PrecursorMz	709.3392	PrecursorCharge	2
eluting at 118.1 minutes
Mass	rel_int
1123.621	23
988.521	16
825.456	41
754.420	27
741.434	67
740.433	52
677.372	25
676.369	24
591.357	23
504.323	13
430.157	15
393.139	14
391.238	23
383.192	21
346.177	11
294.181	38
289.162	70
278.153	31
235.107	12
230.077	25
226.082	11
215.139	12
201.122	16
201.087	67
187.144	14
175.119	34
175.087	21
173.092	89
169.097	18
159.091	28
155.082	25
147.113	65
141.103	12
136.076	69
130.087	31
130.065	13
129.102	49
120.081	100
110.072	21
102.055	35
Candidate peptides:
1) AENDYAYSLLMK	99%
Modified residues: none; Calculated mass: 1416.6595 Da; Share of listed intensity explained: 47%; Order not shown by the fragments: A1-E2, N3-D4
Fragment assignments: 147.113 -> y1; 278.153 -> y2; 391.238 -> y3; 504.323 -> y4; 591.357 -> y5; 754.420 -> y6; 825.456 -> y7; 988.521 -> y8; 201.087 -> b2; 430.157 -> b4; 129.102 -> y1-H2O; 130.087 -> y1-NH3; 173.092 -> a2; 393.139 -> int. NDY; 102.055 -> Imm-E; 136.076 -> Imm-Y

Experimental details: The study covers Caenorhabditis elegans and Homo sapiens. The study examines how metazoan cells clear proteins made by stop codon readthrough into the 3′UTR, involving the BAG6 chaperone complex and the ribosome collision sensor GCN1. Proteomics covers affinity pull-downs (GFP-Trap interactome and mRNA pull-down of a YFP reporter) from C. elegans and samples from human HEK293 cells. Enzymatic digestion was performed using trypsin. Data were collected with HCD fragmentation on Q Exactive HF.